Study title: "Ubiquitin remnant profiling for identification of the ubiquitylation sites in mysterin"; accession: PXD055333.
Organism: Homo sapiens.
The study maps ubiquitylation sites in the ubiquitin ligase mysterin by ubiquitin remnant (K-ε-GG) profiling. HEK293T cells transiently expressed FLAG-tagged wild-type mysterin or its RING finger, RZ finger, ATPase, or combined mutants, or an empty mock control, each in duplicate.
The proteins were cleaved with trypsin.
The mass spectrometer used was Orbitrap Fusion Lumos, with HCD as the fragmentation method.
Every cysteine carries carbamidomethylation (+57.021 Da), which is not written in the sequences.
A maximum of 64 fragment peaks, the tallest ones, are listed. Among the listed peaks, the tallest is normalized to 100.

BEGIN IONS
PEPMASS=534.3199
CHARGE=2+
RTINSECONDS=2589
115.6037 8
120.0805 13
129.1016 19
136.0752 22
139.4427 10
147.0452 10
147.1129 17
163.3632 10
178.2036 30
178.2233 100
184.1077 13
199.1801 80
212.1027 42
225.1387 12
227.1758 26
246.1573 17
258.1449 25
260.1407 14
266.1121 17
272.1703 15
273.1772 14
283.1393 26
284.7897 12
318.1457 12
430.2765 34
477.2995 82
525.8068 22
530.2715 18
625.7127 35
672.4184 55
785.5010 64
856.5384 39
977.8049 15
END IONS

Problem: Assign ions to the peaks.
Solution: {"y2 +AR": 246.1573, "y4 +LA": 430.2765, "y5 +K[GG]": 672.4184, "y6 +L": 785.5010, "y7 +A": 856.5384, "y8++ +P": 477.2995, "b2 +NP": 212.1027, "b3 +A": 283.1393, "b3-NH3": 266.1121, "a2": 184.1077, "parent-NH3++": 525.8068}

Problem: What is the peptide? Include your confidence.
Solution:
1. NPALK[GG]LAAR	very strong, 99%

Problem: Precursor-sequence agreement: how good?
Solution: Error in ppm: +0.5 (calculated m/z 534.3196).